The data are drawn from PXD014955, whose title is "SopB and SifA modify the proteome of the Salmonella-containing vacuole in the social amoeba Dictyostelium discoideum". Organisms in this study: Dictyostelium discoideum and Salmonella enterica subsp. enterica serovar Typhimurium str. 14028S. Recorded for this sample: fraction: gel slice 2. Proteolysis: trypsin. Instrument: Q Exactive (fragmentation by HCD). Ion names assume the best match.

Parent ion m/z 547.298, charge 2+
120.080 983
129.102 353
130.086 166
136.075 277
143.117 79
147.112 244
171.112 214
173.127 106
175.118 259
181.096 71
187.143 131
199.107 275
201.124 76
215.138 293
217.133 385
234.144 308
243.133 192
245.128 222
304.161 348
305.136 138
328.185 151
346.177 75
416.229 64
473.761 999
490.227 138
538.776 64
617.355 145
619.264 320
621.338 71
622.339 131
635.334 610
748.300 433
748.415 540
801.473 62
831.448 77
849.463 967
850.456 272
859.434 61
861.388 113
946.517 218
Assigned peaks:
120.080  F immonium
129.102  y1-H2O
130.086  y1-NH3
147.112  y1
171.112  int. PT-CO
173.127  int. LS-CO
181.096  int. PT-H2O
187.143  int. TL-CO
199.107  int. PT
201.124  int. LS
215.138  int. TL
217.133  a2
234.144  y2
245.128  b2
346.177  b3
416.229  y8-H2O^2
473.761  y9^2
538.776  parent-NH3^2
635.334  y6
748.415  y7
831.448  y8-H2O
849.463  y8
946.517  y9
Best candidate: FPTLSNSLSK [very strong]
Formula: C49H80N12O16 | Theoretical neutral mass: 1092.5815 Da | Backbone bonds with an ion: 6 of 9 | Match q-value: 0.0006 | Protein match: Probable UDP-glucose:glycoprotein glucosyltransferase A (ggtA, Q8T191) | Location: 378-387 | Species: Dictyostelium discoideum | Neutral mass: 1092.581 Da | Order taken from the database: S5-L8